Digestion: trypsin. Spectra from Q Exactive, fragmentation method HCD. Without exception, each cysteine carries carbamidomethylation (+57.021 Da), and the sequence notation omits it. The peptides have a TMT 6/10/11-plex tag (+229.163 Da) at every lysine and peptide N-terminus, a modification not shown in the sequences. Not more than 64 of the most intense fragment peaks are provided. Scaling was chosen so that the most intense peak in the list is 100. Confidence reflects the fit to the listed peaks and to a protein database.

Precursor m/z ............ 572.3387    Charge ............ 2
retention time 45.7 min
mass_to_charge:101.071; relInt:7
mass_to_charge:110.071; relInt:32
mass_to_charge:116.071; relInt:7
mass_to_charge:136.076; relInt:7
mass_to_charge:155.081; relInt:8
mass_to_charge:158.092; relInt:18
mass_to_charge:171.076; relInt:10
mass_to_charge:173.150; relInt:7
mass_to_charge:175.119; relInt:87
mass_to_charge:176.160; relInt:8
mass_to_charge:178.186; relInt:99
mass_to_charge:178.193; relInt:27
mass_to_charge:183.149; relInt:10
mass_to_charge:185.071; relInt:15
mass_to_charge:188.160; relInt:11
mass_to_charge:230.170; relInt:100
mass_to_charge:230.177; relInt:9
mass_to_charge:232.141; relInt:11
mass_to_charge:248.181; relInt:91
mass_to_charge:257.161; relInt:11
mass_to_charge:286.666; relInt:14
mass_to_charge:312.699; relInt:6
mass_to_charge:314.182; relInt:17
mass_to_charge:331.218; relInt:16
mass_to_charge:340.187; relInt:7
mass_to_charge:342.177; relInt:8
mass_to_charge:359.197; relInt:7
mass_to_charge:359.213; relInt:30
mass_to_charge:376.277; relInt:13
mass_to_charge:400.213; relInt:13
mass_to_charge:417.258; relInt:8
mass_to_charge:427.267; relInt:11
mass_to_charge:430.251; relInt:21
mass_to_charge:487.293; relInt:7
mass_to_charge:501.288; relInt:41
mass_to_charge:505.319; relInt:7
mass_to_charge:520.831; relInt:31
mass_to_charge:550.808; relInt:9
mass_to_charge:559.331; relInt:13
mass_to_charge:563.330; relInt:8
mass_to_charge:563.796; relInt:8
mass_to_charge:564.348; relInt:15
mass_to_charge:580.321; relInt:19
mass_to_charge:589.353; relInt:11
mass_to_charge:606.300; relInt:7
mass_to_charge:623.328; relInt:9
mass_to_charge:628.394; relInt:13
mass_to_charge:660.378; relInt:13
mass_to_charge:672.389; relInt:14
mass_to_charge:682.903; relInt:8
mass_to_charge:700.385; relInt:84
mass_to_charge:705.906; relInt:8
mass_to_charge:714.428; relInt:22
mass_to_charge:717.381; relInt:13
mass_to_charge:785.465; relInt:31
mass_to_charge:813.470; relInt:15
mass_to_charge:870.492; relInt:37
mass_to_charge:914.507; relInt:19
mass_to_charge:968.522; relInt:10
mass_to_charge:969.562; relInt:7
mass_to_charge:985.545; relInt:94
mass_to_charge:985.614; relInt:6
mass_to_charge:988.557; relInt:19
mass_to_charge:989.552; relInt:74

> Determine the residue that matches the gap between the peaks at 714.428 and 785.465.
Gap of 71.037 observed, consistent with residue mass 71.037 for alanine (A).

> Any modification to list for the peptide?
The answer is no.

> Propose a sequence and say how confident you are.
EAAAQIGVR
Probability correct: 99%

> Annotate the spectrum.
whole tag 230.170, y_1 175.119, b_5 700.385, b_3 501.288, b_7 870.492, y_8 785.465, b_1 359.213, y_7 714.428, b_2 430.251, y_1-NH3 158.092, y_3-NH3 314.182, a_1 331.218, b_6 813.470, a_5 672.389, y_4-NH3 427.267, y_2-NH3 257.161, prec-H2O²⁺ 563.330, int. AAAQ 342.177, immonium Q 101.071, b_8 969.562

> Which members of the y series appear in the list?
y1, y7 and y8.

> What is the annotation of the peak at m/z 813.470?
The m/z 813.470 peak is b_6, meaning the first 6 residues (EAAAQI), charge 1+.